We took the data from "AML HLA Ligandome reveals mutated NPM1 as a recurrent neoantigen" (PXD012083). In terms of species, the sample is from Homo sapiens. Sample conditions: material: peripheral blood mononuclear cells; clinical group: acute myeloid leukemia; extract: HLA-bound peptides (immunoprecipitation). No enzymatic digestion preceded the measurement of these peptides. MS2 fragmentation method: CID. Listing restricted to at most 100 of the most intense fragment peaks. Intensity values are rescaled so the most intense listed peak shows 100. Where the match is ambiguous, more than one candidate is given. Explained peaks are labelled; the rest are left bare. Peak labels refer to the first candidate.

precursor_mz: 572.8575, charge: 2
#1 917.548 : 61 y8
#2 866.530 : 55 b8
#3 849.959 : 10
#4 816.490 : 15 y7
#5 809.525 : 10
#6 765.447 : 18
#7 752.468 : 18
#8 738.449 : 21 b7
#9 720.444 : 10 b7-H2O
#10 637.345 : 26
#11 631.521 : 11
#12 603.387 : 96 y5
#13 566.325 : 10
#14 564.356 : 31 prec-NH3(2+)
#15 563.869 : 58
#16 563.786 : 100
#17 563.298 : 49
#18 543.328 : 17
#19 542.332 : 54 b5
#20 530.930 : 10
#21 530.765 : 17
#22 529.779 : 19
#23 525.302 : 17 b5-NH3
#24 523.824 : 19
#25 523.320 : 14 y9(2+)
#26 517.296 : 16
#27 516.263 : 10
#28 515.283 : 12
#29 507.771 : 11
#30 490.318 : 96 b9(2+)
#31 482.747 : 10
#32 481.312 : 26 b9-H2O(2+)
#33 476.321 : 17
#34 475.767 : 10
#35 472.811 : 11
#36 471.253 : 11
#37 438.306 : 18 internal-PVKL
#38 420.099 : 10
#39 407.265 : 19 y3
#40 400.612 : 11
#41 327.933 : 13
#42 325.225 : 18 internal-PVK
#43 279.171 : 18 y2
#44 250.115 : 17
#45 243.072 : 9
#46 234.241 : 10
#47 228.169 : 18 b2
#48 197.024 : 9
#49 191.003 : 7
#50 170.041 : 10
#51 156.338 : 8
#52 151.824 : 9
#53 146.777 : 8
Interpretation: VKTNVPVKLF
Estimated confidence: very high
Other candidates: none
PTMs: none
Error: -1.0 ppm
Matched intensity: 49%
From protein: RNA-binding protein Raly (RALY, Q9UKM9)
Taxon: Homo sapiens
Neutral mass: 1143.700 Da
Order not shown by the fragments: N4-V5, P6-V7